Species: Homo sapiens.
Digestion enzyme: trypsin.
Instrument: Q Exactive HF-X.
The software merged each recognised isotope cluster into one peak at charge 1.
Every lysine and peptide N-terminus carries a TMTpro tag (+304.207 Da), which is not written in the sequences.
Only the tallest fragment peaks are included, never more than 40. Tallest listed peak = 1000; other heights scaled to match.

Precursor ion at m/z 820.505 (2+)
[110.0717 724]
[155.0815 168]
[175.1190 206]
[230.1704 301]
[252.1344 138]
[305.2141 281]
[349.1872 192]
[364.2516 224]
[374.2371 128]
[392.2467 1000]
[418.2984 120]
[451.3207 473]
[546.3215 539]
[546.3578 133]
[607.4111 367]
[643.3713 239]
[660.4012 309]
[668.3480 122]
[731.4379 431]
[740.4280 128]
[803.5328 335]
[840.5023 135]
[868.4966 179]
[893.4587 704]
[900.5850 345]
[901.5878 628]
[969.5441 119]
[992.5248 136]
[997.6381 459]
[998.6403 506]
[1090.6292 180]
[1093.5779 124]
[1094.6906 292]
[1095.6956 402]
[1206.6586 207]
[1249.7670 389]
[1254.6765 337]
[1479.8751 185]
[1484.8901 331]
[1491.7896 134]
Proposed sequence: SPGPPPPVGVK - 99%
Modifications: only the fixed ones; Calculated mass: 1638.9954 Da; Explained intensity: 46%; Backbone bonds with an ion: 8 of 10; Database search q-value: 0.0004; Precursor neutral mass: 1638.995 Da; Stretches of unproven order: P2-G3, P7-V8
Ions assigned: int PGP (252.1344), intact tag (305.2141), int PGPP (349.1872), a1 (364.2516), b1 (392.2467), y1 (451.3207), b3 (546.3215), y3 (607.4111), b4 (643.3713), b5 (740.4280), y5 (803.5328), y6 (900.5850), y7 (997.6381), y7 13C (998.6403), b9 (1090.6292), y8 (1094.6906)